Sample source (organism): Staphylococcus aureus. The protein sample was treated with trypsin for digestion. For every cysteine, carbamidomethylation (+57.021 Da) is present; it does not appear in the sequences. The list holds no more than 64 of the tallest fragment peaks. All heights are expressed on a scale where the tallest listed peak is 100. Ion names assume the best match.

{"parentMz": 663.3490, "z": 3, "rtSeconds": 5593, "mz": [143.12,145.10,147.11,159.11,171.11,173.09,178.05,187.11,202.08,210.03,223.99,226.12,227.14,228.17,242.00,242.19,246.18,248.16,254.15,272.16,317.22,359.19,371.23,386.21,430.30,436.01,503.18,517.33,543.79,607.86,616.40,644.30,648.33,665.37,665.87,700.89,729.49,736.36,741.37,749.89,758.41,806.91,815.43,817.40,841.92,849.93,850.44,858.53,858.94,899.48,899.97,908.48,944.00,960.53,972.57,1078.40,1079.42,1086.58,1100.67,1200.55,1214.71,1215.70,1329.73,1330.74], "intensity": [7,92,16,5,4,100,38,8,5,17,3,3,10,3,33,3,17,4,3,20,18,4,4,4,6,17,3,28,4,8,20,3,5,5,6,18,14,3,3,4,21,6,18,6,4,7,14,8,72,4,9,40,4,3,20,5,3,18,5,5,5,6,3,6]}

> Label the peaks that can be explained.
143.12 -> internal AV-CO; 145.10 -> a2; 147.11 -> y1; 159.11 -> y3++; 171.11 -> internal AV; 173.09 -> b2; 187.11 -> internal VS; 202.08 -> internal SN; 228.17 -> y2-H2O; 246.18 -> y2; 254.15 -> b3-H2O; 272.16 -> b3; 317.22 -> y3; 359.19 -> b4; 371.23 -> internal VSLA; 430.30 -> y4; 517.33 -> y5; 607.86 -> y11++; 616.40 -> y6; 665.37 -> y12++; 665.87 -> y12++ 13C; 700.89 -> y13++; 729.49 -> y7; 736.36 -> b14++; 749.89 -> y14-NH3++; 758.41 -> y14++; 806.91 -> y15-NH3++; 815.43 -> y15++; 849.93 -> y16-H2O++; 850.44 -> y16-NH3++; 858.53 -> y8; 858.94 -> y16++; 899.48 -> y17-H2O++; 899.97 -> y17-NH3++; 908.48 -> y17++; 944.00 -> y18++; 972.57 -> y9; 1100.67 -> y10; 1214.71 -> y11; 1329.73 -> y12

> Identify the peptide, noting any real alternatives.
TAVSNN(deam)ADNKNELVSLAVK, highly likely, 90%; else TAVSN(deam)NADNKNELVSLAVK, less likely, 10%
Positional isomers that this scan does not fully resolve.

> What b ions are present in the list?
b2, b3, b4 and b14.

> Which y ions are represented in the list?
y1, y2, y3, y4, y5, y6, y7, y8, y9, y10, y11, y12, y13, y14, y15, y16, y17 and y18.